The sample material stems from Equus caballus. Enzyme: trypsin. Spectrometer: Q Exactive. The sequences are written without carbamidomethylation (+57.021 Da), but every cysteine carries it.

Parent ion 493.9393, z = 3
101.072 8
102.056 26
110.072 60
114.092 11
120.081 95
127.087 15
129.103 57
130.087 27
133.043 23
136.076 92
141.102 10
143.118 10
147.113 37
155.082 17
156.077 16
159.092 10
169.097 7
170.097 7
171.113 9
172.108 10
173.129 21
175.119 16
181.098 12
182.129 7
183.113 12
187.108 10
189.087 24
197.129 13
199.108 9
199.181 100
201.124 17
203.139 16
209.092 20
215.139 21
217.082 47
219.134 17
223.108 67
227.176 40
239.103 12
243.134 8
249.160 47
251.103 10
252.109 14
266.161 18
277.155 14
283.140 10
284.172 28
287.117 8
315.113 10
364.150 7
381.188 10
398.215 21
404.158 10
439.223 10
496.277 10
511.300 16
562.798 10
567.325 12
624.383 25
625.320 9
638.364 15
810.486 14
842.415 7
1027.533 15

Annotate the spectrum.
m/z 102.056: imm. E
m/z 110.072: imm. H
m/z 129.103: y1-H2O
m/z 130.087: y1-NH3
m/z 133.043: imm. C(cam)
m/z 147.113: y1
m/z 199.181: a2
m/z 227.176: b2
m/z 266.161: y2-H2O
m/z 284.172: y2
m/z 315.113: internal PGC
m/z 381.188: y3-NH3
m/z 398.215: y3
m/z 404.158: internal GCSV
m/z 511.300: y4
m/z 562.798: y10(2+)
m/z 624.383: y5
m/z 810.486: y7
m/z 1027.533: y9

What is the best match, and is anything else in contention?
LLEPGCSVLLNHK
ID confidence: secure
Not ruled out: none

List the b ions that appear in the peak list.
b2.

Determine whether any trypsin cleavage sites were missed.
None were missed.

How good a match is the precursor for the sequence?
+3.1 ppm, based on a calculated m/z of 493.9378.

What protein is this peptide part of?
26S proteasome regulatory subunit 4 (PSMC1, A0A9L0R502), residues 170 to 182.